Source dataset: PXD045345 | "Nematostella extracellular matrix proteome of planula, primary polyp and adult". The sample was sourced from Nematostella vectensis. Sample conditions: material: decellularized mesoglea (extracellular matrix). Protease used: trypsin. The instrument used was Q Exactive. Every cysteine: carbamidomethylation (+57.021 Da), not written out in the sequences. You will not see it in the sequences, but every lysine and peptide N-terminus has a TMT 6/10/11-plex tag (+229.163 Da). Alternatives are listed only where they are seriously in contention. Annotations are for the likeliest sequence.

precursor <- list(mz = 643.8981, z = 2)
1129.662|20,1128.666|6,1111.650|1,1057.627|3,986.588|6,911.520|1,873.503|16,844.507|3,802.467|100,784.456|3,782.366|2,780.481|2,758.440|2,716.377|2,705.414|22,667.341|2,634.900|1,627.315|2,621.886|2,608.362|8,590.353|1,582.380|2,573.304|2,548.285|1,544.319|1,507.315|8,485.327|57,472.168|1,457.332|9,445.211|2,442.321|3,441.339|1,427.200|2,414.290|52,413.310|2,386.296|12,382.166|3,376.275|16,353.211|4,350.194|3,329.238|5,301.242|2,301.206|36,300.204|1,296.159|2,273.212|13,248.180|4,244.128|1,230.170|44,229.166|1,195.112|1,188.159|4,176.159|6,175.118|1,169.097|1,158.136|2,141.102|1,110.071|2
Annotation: {"376.28": "y1", "507.32": "y2", "608.36": "y3", "705.41": "y4", "353.21": "y4^2+", "802.47": "y5", "873.50": "y6", "986.59": "y7", "301.21": "b1", "414.29": "b2", "485.33": "b3", "582.38": "b4", "780.48": "b6", "911.52": "b7", "590.35": "y3-18", "784.46": "y5-18", "273.21": "a1", "386.30": "a2", "457.33": "a3", "141.10": "internal AP-28", "169.10": "internal AP", "195.11": "internal PP", "296.16": "internal PPT", "427.20": "internal PPTM", "230.17": "intact tag"}
Proposed peptide: ALAPPTMK
Confidence in the match: 0.99
Calculated mass: 1285.7834 Da
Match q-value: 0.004
Measured neutral mass: 1285.782 Da
Order not shown by the fragments: none